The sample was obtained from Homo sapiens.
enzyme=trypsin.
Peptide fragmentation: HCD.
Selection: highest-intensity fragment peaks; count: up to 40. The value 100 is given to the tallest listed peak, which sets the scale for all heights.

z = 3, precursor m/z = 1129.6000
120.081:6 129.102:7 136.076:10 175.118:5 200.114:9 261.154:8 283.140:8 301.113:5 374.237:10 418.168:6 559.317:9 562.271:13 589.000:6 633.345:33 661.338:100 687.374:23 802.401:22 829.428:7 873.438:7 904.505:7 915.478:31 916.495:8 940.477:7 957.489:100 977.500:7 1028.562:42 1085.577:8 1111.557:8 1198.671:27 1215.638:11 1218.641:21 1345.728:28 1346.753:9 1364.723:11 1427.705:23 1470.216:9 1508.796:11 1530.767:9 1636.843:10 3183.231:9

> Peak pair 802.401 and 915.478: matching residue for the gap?
The match is leucine or isoleucine (L/I): gap 113.077, residue mass 113.084.

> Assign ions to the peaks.
  120.081 imm(F)
  129.102 y1-18
  136.076 imm(Y)
  200.114 b1
  261.154 y2
  283.140 internal QPG
  301.113 internal DQG
  374.237 y3
  559.317 y5
  562.271 b4
  633.345 a5
  661.338 b5
  687.374 y6
  802.401 y7
  829.428 b7
  915.478 y8
  957.489 b8
  1028.562 y9
  1111.557 b10
  1198.671 y11
  1215.638 y22^2
  1345.728 y12
  1427.705 b13
  1508.796 y13
  1636.843 y14

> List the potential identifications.
(carb)-RFQSVPAQPGQTSPLLQYFGILLDQGQLNK, probability 99%

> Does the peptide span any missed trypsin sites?
1, after R1.

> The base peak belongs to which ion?
The annotation at m/z 661.338 is b5, which stands for the first 5 residues (RFQSV), charge 1+.